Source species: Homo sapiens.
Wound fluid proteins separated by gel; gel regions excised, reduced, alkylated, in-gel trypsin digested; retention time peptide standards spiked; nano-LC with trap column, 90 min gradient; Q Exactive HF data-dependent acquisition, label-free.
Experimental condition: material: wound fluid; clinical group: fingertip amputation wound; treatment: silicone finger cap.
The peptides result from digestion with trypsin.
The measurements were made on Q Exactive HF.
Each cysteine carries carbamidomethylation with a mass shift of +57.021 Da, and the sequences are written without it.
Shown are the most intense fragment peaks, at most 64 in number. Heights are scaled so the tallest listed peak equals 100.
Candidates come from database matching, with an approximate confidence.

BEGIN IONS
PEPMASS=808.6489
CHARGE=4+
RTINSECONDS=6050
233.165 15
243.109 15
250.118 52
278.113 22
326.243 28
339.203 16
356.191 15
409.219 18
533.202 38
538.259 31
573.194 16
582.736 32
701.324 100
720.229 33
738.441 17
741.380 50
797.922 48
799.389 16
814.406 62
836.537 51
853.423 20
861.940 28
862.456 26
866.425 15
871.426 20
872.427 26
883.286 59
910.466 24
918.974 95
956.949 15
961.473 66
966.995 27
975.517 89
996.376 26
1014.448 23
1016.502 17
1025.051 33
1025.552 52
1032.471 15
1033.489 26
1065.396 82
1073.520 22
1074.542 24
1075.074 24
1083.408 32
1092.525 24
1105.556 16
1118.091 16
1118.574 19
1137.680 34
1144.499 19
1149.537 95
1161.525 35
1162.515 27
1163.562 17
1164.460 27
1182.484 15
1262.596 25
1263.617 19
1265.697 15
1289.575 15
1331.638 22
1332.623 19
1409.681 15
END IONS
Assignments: 862.456 -> y(14)^2 | 1025.552 -> y(17)^2 | 1075.074 -> y(18)^2 | 720.229 -> b(6) | 883.286 -> b(7) | 996.376 -> b(8) | 1083.408 -> b(9) | 1182.484 -> b(10) | 853.423 -> b(21)^3 | 910.466 -> y(15)-18^2 | 1065.396 -> b(9)-18 | 1164.460 -> b(10)-18 | 356.191 -> int(LNQ) | 573.194 -> int(PCAED)
Best hit: M[+15.9949]PCAEDYLSVVLNQLCVLHEK[+42.0470]TPVSDR
Estimated confidence: doubtful, 30%
Alternatives: anything else (leaning, 70%)